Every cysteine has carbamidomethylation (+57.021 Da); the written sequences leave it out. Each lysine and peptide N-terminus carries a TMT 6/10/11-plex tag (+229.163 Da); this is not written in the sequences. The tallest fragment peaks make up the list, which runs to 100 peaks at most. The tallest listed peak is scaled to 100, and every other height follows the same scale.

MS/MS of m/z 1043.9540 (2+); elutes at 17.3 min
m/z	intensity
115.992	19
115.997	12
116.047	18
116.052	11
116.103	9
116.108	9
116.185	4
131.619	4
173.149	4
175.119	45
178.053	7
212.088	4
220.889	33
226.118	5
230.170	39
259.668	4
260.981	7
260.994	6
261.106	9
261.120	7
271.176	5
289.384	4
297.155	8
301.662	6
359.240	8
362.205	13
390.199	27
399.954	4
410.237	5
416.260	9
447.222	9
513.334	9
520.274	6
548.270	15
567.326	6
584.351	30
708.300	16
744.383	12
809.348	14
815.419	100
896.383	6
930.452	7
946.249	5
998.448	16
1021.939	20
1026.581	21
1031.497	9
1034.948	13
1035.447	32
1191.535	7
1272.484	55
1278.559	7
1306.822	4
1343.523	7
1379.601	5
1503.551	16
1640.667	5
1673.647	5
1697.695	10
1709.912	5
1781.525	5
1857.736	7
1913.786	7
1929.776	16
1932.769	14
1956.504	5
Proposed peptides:
1) CGTCTSCTDACPAGAIR - very strong, 99%
Molecular formula: C77[13C]4H136N25[15N]O30S4
Theoretical neutral mass: 2085.8903 Da
Bond coverage: 14 of 16
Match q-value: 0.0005
Protein: Epoxyqueuosine reductase (DQK91_09475, A0A6P1ZHM7)
Position in protein: 168-184
Protein's organism: Oceanidesulfovibrio marinus
Neutral mass: 2085.893 Da
Residues the ladder does not order: P12-A13, A15-I16
Assignments: 175.119 [y1] | 359.240 [y3] | 416.260 [y4] | 584.351 [y6] | 744.383 [y7] | 815.419 [y8] | 930.452 [y9] | 1031.497 [y10] | 1191.535 [y11] | 1278.559 [y12] | 1379.601 [y13] | 1640.667 [y15] | 1697.695 [y16] | 390.199 [b1] | 447.222 [b2] | 548.270 [b3] | 708.300 [b4] | 809.348 [b5] | 896.383 [b6] | 1272.484 [b9] | 1343.523 [b10] | 1503.551 [b11] | 271.176 [y2-NH3] | 567.326 [y6-NH3] | 362.205 [a1] | 520.274 [a3] | 1034.948 [prec-H2O^2] | 1035.447 [prec-NH3^2] | 226.118 [internal PAG] | 297.155 [internal PAGA] | 410.237 [internal PAGAI] | 230.170 [whole tag]

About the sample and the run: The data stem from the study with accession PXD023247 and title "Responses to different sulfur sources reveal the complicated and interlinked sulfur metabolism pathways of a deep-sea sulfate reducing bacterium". Sample origin: Oceanidesulfovibrio marinus. The sample: run type: fraction series; strain: CS1; material: cells. The protease used was trypsin. Fragmentation by HCD; spectra measured on Q Exactive Plus.